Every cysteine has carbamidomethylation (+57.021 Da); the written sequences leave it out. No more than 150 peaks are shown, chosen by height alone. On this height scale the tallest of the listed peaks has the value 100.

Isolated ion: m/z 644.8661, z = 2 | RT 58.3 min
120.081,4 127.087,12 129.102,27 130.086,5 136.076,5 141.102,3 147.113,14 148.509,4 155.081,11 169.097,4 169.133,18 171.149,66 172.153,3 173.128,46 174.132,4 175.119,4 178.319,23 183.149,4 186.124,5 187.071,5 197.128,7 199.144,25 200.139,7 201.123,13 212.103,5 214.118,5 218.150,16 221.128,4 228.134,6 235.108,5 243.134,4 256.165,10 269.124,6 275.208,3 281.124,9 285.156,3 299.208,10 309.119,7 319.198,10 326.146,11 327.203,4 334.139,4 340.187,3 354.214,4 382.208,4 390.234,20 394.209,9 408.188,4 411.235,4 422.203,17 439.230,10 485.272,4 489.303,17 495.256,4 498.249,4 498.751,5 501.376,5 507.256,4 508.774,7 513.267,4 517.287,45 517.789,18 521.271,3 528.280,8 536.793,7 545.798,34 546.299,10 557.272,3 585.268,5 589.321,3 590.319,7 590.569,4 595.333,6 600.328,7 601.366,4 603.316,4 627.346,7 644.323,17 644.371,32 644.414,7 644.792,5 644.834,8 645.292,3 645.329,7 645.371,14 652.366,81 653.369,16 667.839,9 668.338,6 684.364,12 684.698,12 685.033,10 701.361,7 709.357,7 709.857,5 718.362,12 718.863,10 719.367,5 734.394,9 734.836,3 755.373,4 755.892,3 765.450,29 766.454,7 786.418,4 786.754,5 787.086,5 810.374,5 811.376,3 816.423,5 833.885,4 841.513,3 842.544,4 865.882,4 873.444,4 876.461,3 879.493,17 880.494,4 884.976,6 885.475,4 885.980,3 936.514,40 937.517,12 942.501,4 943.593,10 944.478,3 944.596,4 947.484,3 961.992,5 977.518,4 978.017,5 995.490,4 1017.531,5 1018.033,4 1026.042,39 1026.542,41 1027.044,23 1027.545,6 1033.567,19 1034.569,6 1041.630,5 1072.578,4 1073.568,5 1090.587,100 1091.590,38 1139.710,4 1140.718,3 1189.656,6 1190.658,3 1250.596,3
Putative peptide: VVGPGNIYVATAK (prob. 0.99)
Elemental formula: C59H97N15O17; Calculated monoisotopic mass: 1287.7187 Da; Precursor mass error: -0.8 ppm; Backbone bonds with an ion: 12 of 12; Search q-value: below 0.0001; Measured neutral mass: 1287.718 Da; Order not shown by the fragments: none
Peaks accounted for:
- y1+, 147.113
- y2+, 218.150
- y3+, 319.198
- y4+, 390.234
- y5+, 489.303
- y6+, 652.366
- y7+, 765.450
- y8+, 879.493
- y9+, 936.514
- y10+, 1033.567
- y10++, 517.287
- y11+, 1090.587
- y11++, 545.798
- y12+, 1189.656
- y12++, 595.333
- b2+, 199.144
- b3+, 256.165
- y1-H2O+, 129.102
- y1-NH3+, 130.086
- y2-H2O+, 200.139
- y2-NH3+, 201.123
- y10-NH3++, 508.774
- y11-H2O+, 1072.578
- y11-NH3+, 1073.568
- y11-H2O++, 536.793
- b6-NH3+, 507.256
- a2+, 171.149
- int GP-CO, 127.087
- int GP, 155.081
- int GPG, 212.103
- int NI, 228.134
- int PGN, 269.124
- int GNI, 285.156
- int GPGN, 326.146
- int PGNI, 382.208
- Imm-Y, 136.076
- a2+ 13C, 172.153
- y10++ 13C, 517.789
- y11++ 13C, 546.299
- y6+ 13C, 653.369
- y7+ 13C, 766.454
- y8+ 13C, 880.494
- y9+ 13C, 937.517
- y10+ 13C, 1034.569
- y11+ 13C, 1091.590
- y12+ 13C, 1190.658
Probable co-eluting peptide: GKDESRPPQPIETPVTNNIILKK, charge 4, m/z 644.36; its peaks: b2+ 186.124, y2+ 275.208, y4+ 501.376, y7+ 842.544, y8+ 943.593, b9+ 995.490, y10+ 1139.710

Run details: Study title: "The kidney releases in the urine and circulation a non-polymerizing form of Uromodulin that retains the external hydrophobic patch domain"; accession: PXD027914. Sample conditions: organism: Homo sapiens; method: Orbitrap Fusion Lumos, trypsin digest, EThcD. Cleavage enzyme: trypsin. Frag. method: HCD.